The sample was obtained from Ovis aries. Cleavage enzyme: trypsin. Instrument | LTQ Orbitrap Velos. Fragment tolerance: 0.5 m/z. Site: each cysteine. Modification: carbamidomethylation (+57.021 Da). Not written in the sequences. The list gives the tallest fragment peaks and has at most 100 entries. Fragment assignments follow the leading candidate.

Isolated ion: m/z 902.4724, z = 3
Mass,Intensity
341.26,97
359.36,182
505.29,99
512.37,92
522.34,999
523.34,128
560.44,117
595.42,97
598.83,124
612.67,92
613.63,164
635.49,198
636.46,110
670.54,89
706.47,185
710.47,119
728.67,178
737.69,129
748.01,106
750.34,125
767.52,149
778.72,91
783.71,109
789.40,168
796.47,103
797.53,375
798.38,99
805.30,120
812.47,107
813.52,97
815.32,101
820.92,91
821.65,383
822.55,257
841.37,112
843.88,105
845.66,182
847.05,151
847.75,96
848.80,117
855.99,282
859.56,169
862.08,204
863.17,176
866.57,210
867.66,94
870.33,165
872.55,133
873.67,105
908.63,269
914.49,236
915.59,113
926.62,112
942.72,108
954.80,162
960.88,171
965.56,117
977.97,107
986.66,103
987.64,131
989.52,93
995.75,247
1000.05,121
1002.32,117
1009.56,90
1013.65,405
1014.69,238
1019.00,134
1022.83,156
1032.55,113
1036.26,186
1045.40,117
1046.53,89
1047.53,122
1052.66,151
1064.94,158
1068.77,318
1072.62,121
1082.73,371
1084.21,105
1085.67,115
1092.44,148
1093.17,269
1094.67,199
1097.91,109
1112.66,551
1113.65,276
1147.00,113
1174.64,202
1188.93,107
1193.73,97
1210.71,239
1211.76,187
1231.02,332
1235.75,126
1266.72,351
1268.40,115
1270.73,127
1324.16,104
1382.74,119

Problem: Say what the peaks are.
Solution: 359.36: y_3; 522.34: y_4; 635.49: y_5; 706.47: y_6; 821.65: y_7; 908.63: y_8; 1082.73: y_10; 1210.71: y_11; 797.53: y_15^2; 914.49: b_9; 1013.65: b_10; 1112.66: b_11; 1382.74: b_14; 1036.26: b_21^2; 1231.02: b_24^2; 1193.73: y_11-17; 595.42: b_6-18; 710.47: b_7-18; 1094.67: b_11-18; 847.05: y_16^2 or b_17-18^2; 523.34: y_4+i; 636.46: y_5+i; 822.55: y_7+i; 915.59: b_9+i; 1014.69: b_10+i; 1113.65: b_11+i

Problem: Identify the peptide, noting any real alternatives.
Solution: {"VSPETVDSVVVGNVLQSSSDAIYLAR": "99%"}

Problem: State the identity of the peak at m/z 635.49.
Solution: It is y_5 at m/z 635.49: the last 5 residues (IYLAR), charge 1+.

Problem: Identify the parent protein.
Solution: 3-ketoacyl-CoA thiolase, mitochondrial (JEQ12_012031, A0A835ZP72), residues 46 to 71; it is shared, with other genes numbering 1.

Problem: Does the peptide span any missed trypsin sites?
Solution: No, none.

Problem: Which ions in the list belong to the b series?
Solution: b9, b10, b11, b14, b21 and b24.